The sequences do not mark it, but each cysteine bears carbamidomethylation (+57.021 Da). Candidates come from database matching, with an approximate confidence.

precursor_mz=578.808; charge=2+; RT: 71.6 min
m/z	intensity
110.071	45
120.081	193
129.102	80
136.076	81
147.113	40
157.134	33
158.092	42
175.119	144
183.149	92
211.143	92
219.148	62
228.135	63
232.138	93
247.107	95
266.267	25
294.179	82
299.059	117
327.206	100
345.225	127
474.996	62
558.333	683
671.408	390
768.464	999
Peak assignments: y1 175.12, y2 232.14, y3 345.23, y5 558.33, y6 671.41, y7 768.46, y1-17 158.09, a2 247.11, internal-PL-28 183.15, internal-PL 211.14, Y immonium 136.08
Proposed peptide: [-17.0265]-QYNPLNVLGR (prob. 99%)
Modified residues: cyclisation to pyroglutamate on the N-terminus; Formula: C52H81N15O15; Intensity explained: 76%; Protein: Methyltransferase type 11 domain-containing protein (CHLRE_06g286350v5, A0A2K3DQ49); Position in protein: 274-283; Neutral mass: 1155.601 Da; Residues the ladder does not order: Q1-N3, N6-V7

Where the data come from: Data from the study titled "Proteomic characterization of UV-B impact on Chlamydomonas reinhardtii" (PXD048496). Biological source: Chlamydomonas reinhardtii. Conditions of this sample: material: cells, membrane-enriched pellet; treatment: UV-B; time: 16 h; medium: High Salt Medium. Peptides were generated by digestion with trypsin. The spectra were recorded on Q Exactive HF.